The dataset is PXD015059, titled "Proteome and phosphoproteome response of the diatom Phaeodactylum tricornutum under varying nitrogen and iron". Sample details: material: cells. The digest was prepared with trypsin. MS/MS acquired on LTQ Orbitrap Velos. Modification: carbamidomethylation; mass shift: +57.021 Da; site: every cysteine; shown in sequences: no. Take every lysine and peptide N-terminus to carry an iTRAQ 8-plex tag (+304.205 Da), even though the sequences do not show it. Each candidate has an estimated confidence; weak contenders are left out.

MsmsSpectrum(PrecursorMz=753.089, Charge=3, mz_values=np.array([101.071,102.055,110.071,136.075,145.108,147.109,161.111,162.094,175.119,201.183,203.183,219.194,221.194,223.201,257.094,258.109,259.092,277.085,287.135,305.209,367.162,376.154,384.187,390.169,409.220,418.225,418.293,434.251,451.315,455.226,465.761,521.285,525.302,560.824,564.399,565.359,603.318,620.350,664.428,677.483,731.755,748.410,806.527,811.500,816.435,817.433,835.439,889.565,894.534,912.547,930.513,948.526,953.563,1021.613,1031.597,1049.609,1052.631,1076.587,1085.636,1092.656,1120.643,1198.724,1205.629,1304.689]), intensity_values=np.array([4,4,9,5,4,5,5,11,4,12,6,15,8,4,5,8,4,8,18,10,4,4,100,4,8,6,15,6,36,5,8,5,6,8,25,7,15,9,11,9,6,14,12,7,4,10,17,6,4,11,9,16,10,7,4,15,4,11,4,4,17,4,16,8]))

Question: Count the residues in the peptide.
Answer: Number of residues: 14.

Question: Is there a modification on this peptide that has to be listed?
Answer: Yes. Modification entry: oxidation on M10.

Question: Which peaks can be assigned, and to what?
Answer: 451.315 -> y1 +K, 564.399 -> y2 +L, 677.483 -> y3 +L, 806.527 -> y4 +E, 953.563 -> y5 +M[Oxidation], 1052.631 -> y6 +V, 434.251 -> b1 +E, 521.285 -> b2 +S, 620.350 -> b3 +V, 748.410 -> b4 +Q, 835.439 -> b5 +S, 948.526 -> b6 +I, 1076.587 -> b7 +Q, 1205.629 -> b8 +E, 1304.689 -> b9 +V, 889.565 -> y5-CH4SO, 817.433 -> b5-H2O, 930.513 -> b6-H2O, 731.755 -> prec-CH4SO+++, 376.154 -> int EVM[Oxidation], 390.169 -> int M[Oxidation]EL, 101.071 -> imm. Q, 102.055 -> imm. E, 305.209 -> whole tag

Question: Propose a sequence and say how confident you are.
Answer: ESVQSIQEVM[Oxidation]ELLK
Reliability: 99%

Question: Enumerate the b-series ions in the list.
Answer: b1, b2, b3, b4, b5, b6, b7, b8 and b9.

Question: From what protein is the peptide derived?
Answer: Kinesin motor domain-containing protein (PTTT1_LOCUS47867, A0A8J9TLX4), residues 56 to 69.

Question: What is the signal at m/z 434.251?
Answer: The peak at m/z 434.251 belongs to b1, i.e. the first residue (E), charge 1+.

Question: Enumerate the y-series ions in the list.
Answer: y1, y2, y3, y4, y5 and y6.